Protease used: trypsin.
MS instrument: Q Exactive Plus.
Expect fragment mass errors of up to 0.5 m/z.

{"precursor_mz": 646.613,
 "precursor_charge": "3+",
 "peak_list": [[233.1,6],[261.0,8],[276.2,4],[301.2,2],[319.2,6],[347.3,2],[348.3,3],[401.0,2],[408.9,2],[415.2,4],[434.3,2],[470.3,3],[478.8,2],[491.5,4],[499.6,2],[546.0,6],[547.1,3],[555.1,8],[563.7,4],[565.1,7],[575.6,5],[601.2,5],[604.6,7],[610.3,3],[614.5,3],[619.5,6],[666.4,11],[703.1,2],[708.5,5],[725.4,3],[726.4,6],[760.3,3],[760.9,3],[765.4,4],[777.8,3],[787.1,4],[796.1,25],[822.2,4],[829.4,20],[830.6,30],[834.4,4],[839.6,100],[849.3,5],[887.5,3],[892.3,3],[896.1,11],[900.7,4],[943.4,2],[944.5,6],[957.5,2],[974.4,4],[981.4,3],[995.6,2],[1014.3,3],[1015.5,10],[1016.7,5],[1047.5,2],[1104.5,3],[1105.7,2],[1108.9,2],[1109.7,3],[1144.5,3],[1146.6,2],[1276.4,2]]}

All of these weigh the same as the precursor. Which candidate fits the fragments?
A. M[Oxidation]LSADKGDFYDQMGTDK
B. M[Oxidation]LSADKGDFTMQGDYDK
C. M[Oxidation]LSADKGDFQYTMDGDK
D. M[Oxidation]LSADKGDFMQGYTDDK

(C)

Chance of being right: 0.99
Peak identities: 319.2 y3 +GDK | 434.3 y4 +D | 666.4 y6 +TM | 829.4 y7 +Y | 415.2 y7++ | 957.5 y8 +Q | 1104.5 y9 +F | 610.3 y10++ +D | 703.1 y12++ +KG | 760.3 y13++ +D | 796.1 y14++ +A | 839.6 y15++ +S | 896.1 y16++ +L | 348.3 b3 +M[Oxidation]LS | 834.4 b8 | 981.4 b9 +F | 491.5 b9++ | 1109.7 b10 +Q | 830.6 y15-H2O++ or b15-NH3++ | 1105.7 y9 isotope